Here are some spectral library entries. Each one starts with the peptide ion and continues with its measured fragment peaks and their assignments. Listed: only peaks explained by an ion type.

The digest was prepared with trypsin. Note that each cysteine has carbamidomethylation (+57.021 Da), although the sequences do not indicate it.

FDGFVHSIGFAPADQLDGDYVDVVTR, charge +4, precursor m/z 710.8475
-----
84.044|322 "imm. Q-NH3"
120.077|676 "a1"
158.087|173 "y1-NH3"
169.094|272 "internal-AP"
175.114|347 "y1"
201.120|269 "internal-SI"
215.099|223 "internal-VD"
235.107|274 "a2"
259.137|339 "y2-NH3"
263.093|198 "b2"
284.121|545 "internal-PAD"
288.084|322 "internal-DGD"
320.121|348 "b3"
375.234|328 "y3"
378.165|289 "internal-DYV"
474.307|1000 "y4"
525.260|170 "internal-PADQL"
589.332|699 "y5"
688.397|332 "y6"
703.320|200 "b6"
790.358|356 "b7"
851.479|257 "y7"
960.457|198 "b9"
1023.531|323 "y9"
1138.569|198 "y10"
1178.596|209 "b11"
-----
Estimated confidence: 0.99

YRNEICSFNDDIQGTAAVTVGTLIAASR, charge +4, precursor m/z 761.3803
-----
86.096|844 "imm. L/I"
120.079|230 "imm. F"
173.132|154 "internal-VT-CO"
175.118|348 "y1"
185.132|230 "internal-IA"
201.121|461 "internal-VT"
243.133|262 "internal-EI"
303.149|154 "b2-NH3"
333.179|192 "y3"
404.225|461 "y4"
462.214|154 "b7++"
517.313|704 "y5"
563.245|499 "b4"
630.396|154 "y6"
676.356|269 "b5"
731.443|192 "y7"
770.470|372 "y8-H2O"
788.470|1000 "y8"
789.463|154 "y8 M+1"
836.395|269 "b6"
887.534|422 "y9"
970.591|192 "y10-H2O"
988.608|154 "y10"
1414.600|307 "b11"
-----
Estimated confidence: 0.99

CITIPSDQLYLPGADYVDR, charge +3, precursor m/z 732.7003
-----
155.082|101 "internal-PG"
175.115|419 "y1"
246.126|513 "a2"
273.121|102 "y2-NH3"
274.119|162 "b2"
300.117|190 "internal-PSD"
357.158|532 "b3-H2O"
375.171|297 "b3"
389.212|108 "y3"
428.181|398 "internal-PSDQ"
470.245|207 "b4-H2O"
488.253|128 "b4"
541.270|195 "internal-PSDQL"
552.283|574 "y4"
738.343|80 "y6"
795.374|493 "y7"
892.430|1000 "y8"
897.434|130 "b8-H2O"
915.441|101 "b8"
1005.521|130 "y9"
1168.591|137 "y10"
-----
Estimated confidence: 0.99